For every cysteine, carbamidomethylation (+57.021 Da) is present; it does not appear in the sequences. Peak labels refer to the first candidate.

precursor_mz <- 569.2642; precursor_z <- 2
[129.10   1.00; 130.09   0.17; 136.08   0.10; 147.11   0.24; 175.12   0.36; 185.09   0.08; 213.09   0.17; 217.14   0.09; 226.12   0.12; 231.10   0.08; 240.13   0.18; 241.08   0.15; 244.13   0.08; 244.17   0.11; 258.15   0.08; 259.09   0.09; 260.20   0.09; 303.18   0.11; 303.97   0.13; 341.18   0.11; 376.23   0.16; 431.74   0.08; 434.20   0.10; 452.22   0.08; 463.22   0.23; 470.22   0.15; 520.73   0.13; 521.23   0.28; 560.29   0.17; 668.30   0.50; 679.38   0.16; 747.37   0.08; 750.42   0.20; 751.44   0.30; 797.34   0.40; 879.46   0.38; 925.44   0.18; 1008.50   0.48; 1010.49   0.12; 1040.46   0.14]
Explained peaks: 175.12 y1, 434.20 y4, 521.23 y5, 668.30 y6, 797.34 y7, 925.44 y8, 463.22 y8++, 1040.46 y9, 520.73 y9++, 213.09 b2, 341.18 b3, 470.22 b4, 452.22 b4-H2O, 185.09 a2
Candidates, best first: {"PDKEFSGSDR": "high"}
Elemental formula: C47H72N14O19; Share of listed intensity explained: 37%; From protein: SNW domain-containing protein 1 (SNW1, Q13573); Location: 474-483; Taxon: Homo sapiens; Neutral mass: 1136.514 Da; Termini: one end was not made by the enzyme

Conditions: The sample originates from Homo sapiens. Recorded for this sample: strain: RD cell line; EV-A71 strain H; material: cells; medium: DMEM with 2% FBS; treatment: EV-A71 infection + Pien Tze Huang; dose: 20 µg/mL Pien Tze Huang; MOI 0.01; time: 24 h. Protease for the digest: trypsin. Recorded with HCD fragmentation (instrument: Q Exactive HF).